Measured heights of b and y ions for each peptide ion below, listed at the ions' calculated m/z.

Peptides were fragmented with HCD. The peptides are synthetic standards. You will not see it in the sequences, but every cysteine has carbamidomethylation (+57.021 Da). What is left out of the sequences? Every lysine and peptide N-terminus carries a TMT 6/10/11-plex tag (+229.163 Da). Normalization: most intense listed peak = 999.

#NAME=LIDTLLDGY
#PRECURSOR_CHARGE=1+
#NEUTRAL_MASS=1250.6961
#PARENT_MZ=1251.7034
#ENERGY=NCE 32
m/e        abundance  Annotation
343.254    440        b1
456.338    330        b2
571.365    999        b3
672.413    629        b4
785.497    609        b5
898.581    280        b6
1013.608   569        b7
1070.630   80         b8
//

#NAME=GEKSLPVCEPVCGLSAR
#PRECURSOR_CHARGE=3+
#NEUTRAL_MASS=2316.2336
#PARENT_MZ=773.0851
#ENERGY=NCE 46
m/e        abundance  Annotation
175.119    659        y1
246.156    130        y2
287.192    160        b1
333.188    160        y3
387.250    270        b3^2
416.234    360        b2
430.766    999        b4^2
446.272    80         y4
487.308    949        b5^2
503.294    250        y5
535.834    210        b6^2
585.368    260        b7^2
663.324    350        y6
665.384    130        b8^2
729.905    110        b9^2
762.393    130        y7
773.492    160        b3
859.445    649        y8
973.608    130        b5
988.488    80         y9
1148.519   130        y10
1247.587   30         y11
1344.640   110        y12
//

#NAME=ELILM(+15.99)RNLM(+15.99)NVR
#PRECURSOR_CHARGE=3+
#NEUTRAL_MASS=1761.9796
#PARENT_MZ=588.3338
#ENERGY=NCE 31
m/e        abundance  Annotation
175.119    999        y1
472.297    666        b2
585.381    999        b3
698.465    333        b4
745.407    333        b10^2
//

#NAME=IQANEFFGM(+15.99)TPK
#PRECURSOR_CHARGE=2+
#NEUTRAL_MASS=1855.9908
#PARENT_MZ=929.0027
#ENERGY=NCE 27
m/e        abundance  Annotation
343.254    649        b1
376.276    230        y1
471.313    280        b2
473.328    999        y2
542.350    180        b3
574.376    190        y3
656.393    120        b4
721.412    50         y4
757.879    30         y11^2
778.433    180        y5
785.435    230        b5
925.501    120        y6
932.504    200        b6
1072.570   80         y7
1079.572   140        b7
1136.594   50         b8
1201.612   40         y8
1283.629   50         b9
1315.655   40         y9
1384.677   130        b10
1386.693   60         y10
1514.751   140        y11
//

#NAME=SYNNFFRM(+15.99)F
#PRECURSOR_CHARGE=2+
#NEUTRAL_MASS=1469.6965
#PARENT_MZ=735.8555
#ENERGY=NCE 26
m/e        abundance  Annotation
313.122    150        y2
317.202    210        b1
469.223    70         y3
480.266    120        b2
579.798    999        b7^2
594.308    180        b3
616.291    70         y4
653.316    490        b8^2
708.351    360        b4
763.360    80         y5
855.420    529        b5
991.445    160        y7
1002.488   320        b6
1154.509   190        y8
//

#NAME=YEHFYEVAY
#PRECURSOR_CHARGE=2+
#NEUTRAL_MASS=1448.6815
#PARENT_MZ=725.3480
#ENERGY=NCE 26
m/e        abundance  Annotation
182.081    20         y1
253.118    30         y2
403.705    130        b4^2
485.237    150        b5^2
522.276    20         b2
549.758    999        b6^2
599.293    420        b7^2
634.811    190        b8^2
659.335    120        b3
806.403    110        b4
969.467    40         b5
1098.509   70         b6
1197.578   20         b7
//

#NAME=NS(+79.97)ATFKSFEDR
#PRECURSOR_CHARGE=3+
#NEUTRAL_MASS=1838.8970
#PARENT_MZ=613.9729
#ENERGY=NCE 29
m/e        abundance  Annotation
175.119    999        y1
290.146    609        y2
344.213    120        b1
505.777    70         y6^2
511.211    70         b2
579.311    230        y7^2
594.315    130        b6^2
629.835    190        y8^2
653.289    80         y5
665.354    679        y9^2
775.886    300        b9^2
833.400    300        b10^2
//

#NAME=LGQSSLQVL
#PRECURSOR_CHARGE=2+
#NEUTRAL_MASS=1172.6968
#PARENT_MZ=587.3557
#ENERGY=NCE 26
m/e        abundance  Annotation
132.102    60         y1
231.170    330        y2
343.254    30         b1
359.229    50         y3
528.334    80         b3
615.366    80         b4
702.398    480        b5
815.482    380        b6
943.541    999        b7
1042.609   60         b8
//